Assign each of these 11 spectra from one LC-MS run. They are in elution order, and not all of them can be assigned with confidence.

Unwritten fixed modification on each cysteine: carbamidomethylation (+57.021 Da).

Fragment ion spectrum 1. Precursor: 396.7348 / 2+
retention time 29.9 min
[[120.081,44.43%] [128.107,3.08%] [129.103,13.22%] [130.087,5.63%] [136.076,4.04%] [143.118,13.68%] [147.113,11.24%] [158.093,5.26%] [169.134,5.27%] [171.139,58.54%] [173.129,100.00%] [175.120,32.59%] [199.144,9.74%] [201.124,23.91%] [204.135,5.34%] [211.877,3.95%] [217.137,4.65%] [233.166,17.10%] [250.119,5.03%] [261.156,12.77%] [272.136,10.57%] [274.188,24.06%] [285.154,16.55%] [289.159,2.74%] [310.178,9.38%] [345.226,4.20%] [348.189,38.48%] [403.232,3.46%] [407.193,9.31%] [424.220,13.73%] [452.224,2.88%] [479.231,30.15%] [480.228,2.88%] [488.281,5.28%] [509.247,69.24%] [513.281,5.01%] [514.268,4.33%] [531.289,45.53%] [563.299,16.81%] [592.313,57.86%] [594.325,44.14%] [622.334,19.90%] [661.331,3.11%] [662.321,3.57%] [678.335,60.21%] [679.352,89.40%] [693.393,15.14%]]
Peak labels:
y1	147.113
y2	310.178
y3	424.220
y5	594.325
y6	693.393
b2	199.144
y1-H2O	129.103
y1-NH3	130.087
y3-NH3	407.193
immonium Y	136.076
Top candidate: VVGINYK
Assignment confidence: 0.90
Molecular formula: C37H61N9O10
Bond coverage: 5 of 6
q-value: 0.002
Precursor neutral mass: 791.455 Da

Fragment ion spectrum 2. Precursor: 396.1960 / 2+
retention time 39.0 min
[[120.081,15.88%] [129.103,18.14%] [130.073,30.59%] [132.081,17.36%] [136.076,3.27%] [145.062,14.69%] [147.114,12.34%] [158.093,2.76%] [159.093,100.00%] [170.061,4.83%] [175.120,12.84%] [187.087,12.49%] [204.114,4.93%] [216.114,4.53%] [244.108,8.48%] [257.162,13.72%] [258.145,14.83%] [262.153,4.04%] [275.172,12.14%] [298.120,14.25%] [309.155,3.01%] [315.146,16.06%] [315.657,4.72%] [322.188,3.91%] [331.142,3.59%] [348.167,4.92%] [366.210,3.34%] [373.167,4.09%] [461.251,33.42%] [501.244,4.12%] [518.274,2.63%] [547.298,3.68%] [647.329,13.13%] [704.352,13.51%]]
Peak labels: no assignments
Top candidate: unassigned
Precursor neutral mass: 790.377 Da

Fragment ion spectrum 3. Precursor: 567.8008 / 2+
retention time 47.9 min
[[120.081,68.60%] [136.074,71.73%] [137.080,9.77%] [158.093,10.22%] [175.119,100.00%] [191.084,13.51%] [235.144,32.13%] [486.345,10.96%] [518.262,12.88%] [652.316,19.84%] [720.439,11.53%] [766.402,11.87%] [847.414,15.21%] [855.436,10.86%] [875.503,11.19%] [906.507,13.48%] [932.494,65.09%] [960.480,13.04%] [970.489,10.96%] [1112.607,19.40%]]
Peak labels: no assignments
Top candidate: none found
Precursor neutral mass: 1133.587 Da

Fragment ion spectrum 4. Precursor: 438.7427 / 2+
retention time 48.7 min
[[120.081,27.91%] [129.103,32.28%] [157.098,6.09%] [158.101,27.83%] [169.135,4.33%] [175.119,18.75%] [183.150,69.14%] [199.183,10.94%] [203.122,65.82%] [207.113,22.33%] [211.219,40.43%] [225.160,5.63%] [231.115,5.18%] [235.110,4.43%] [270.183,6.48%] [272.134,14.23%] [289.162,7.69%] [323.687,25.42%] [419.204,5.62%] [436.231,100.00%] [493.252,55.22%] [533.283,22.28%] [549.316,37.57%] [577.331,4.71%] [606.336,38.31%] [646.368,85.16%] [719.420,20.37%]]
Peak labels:
y1	175.119
y2	289.162
y3	436.231
y4	533.283
y2-NH3	272.134
y3-NH3	419.204
immonium F	120.081
Top candidate: FPVPFNR
Assignment confidence: 0.75
Other candidates: something else (0.25)
Precursor neutral mass: 875.471 Da
Likely interfering peptide: GVLLGFNR, 2+, precursor 438.26. Ions: b2 157.098, b3 270.183, y4 493.252, y5 606.336, y6 719.420

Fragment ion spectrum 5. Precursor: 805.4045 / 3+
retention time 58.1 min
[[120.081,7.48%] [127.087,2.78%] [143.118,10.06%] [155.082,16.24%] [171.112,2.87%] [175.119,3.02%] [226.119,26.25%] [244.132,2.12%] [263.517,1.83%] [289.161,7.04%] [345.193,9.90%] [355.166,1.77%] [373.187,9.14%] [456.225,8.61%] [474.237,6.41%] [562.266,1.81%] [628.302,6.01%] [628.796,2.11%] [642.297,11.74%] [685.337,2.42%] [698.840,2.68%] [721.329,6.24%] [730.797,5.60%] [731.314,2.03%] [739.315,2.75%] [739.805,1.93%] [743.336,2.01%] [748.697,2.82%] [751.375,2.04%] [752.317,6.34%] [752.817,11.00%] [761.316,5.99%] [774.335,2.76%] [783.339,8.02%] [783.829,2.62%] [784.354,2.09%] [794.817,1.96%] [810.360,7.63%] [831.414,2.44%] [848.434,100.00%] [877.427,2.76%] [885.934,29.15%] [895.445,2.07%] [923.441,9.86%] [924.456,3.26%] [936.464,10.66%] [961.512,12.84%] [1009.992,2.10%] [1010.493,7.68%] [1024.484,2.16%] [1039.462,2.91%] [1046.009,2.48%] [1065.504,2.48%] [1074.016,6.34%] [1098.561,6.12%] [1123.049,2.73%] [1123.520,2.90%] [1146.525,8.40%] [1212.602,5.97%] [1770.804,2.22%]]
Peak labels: no assignments
Top candidate: no reliable match
Precursor neutral mass: 2413.192 Da

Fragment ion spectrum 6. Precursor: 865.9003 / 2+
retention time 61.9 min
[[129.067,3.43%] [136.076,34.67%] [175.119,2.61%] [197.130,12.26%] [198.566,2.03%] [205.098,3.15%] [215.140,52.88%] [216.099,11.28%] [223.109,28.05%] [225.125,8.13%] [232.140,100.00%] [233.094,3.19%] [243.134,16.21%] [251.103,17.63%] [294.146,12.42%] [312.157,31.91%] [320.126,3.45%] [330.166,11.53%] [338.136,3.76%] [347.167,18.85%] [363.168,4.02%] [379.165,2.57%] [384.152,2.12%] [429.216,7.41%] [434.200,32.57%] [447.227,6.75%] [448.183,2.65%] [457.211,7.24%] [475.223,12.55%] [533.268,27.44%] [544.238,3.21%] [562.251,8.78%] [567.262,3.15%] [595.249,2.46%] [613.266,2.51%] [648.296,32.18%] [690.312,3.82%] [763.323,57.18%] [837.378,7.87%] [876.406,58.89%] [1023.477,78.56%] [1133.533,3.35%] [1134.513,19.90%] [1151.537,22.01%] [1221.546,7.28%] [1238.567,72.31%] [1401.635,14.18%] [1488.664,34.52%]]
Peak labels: no assignments
Top candidate: unidentified
Precursor neutral mass: 1729.786 Da

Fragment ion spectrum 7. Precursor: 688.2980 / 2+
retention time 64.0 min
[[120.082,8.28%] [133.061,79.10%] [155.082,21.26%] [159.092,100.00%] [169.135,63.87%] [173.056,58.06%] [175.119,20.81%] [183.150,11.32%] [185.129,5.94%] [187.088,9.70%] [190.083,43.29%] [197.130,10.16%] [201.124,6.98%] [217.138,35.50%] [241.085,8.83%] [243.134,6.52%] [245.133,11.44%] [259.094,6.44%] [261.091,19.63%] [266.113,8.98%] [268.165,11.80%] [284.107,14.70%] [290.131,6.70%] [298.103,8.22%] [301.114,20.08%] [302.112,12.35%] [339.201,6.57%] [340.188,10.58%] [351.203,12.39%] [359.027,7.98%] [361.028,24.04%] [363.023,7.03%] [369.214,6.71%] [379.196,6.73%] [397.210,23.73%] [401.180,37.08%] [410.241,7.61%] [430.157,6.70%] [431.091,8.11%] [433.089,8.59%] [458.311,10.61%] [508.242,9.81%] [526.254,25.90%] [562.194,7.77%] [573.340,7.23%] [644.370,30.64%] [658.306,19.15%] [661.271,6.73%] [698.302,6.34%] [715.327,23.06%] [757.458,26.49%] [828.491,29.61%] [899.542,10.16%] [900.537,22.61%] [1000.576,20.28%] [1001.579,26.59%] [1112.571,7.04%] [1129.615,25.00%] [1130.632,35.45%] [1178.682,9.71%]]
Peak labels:
y1	133.061
y2	190.083
y6	658.306
y7	715.327
b3	401.180
b5	661.271
y2-NH3	173.056
y3-H2O	301.114
y4-H2O	430.157
y7-NH3	698.302
internal GPL	268.165
internal PLE	340.188
internal EGPL	397.210
internal PLEEG	526.254
internal DWME	562.194
immonium W	159.092
Top candidate: VDWMEGPLEEGN
Assignment confidence: 0.85
Other candidates: something else (0.15)
Molecular formula: C59H86N14O22S
Bond coverage: 5 of 11
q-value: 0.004
Precursor neutral mass: 1374.581 Da
Likely interfering peptide: LMETAALADLVAR, 2+, precursor 687.38. Ions: y1 175.119, b2 245.133, y4 458.311, y5 573.340, y6 644.370, y7 757.458, y8 828.491, y10 1000.576

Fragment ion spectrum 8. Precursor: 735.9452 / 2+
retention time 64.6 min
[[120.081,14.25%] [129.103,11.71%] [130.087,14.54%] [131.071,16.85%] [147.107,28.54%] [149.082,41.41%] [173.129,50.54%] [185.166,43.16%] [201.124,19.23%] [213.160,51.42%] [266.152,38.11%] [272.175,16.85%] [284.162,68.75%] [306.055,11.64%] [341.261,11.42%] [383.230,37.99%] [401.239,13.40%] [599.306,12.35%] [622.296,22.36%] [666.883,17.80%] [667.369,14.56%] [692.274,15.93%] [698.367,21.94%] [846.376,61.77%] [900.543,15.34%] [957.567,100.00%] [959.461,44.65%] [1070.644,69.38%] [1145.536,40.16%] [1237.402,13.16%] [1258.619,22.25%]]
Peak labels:
y8	900.543
y9	957.567
y10	1070.644
b2	201.124
b4	401.239
y1-H2O	129.103
y1-NH3	130.087
b3-H2O	284.162
b4-H2O	383.230
a2	173.129
internal VI-CO	185.166
internal VI	213.160
Top candidate: LSTVIGADEIIVLK
Assignment confidence: 0.90
Molecular formula: C67H119N15O21
Bond coverage: 4 of 13
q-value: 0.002
Precursor neutral mass: 1469.876 Da

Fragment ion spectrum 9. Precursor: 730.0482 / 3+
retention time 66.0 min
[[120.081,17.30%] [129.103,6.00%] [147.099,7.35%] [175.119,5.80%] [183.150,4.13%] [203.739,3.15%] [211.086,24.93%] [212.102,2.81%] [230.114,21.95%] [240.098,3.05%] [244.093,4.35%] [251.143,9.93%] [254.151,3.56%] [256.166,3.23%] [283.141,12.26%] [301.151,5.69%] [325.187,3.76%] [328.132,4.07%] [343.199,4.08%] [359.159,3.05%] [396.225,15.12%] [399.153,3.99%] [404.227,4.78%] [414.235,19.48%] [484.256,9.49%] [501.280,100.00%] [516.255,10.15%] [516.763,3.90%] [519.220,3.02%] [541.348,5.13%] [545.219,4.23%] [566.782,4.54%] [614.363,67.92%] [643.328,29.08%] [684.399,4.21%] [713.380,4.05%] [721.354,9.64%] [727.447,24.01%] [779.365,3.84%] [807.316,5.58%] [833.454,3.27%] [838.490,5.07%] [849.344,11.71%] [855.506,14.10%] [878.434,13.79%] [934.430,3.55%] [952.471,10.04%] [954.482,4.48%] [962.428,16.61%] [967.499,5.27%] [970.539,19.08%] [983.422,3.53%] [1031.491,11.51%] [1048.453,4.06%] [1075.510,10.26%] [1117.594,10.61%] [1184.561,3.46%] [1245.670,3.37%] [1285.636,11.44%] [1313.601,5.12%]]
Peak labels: no assignments
Top candidate: unassigned
Precursor neutral mass: 2187.123 Da

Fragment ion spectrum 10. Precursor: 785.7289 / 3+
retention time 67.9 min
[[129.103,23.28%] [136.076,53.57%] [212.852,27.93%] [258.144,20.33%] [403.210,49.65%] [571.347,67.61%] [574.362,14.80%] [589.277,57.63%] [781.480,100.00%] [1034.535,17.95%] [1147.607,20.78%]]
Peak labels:
y3	403.210
y5	589.277
b11	1034.535
b12	1147.607
a2	129.103
immonium Y	136.076
Top candidate: VGALEEAHGGILYLDEVADMPR
Assignment confidence: 0.60
Other candidates: something else (0.40)
Precursor neutral mass: 2354.165 Da

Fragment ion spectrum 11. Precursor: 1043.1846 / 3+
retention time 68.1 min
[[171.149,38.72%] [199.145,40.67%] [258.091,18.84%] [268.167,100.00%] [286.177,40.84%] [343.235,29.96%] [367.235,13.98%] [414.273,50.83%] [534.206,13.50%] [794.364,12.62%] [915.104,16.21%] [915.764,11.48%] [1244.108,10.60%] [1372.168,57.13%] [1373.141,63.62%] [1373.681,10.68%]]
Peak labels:
y3	343.235
y4	414.273
y24²⁺	1372.168
b2	199.145
b3	286.177
b3-H2O	268.167
b4-H2O	367.235
a2	171.149
internal PC	258.091
internal PCFE	534.206
Top candidate: VVSVPCFELFEQQSDAYKEATIGDAPVK
Assignment confidence: 0.60
Other candidates: something else (0.40)
Precursor neutral mass: 3126.532 Da

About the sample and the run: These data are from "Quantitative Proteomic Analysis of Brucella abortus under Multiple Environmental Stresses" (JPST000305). The sample was taken from Brucella abortus. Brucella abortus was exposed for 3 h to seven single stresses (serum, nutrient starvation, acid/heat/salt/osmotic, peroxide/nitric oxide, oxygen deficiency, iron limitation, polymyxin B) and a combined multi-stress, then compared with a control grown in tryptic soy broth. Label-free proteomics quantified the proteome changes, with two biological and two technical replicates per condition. Recorded for this sample: strain: 104-M; material: cells. Proteolytic enzyme: trypsin. Spectrometer: Q Exactive.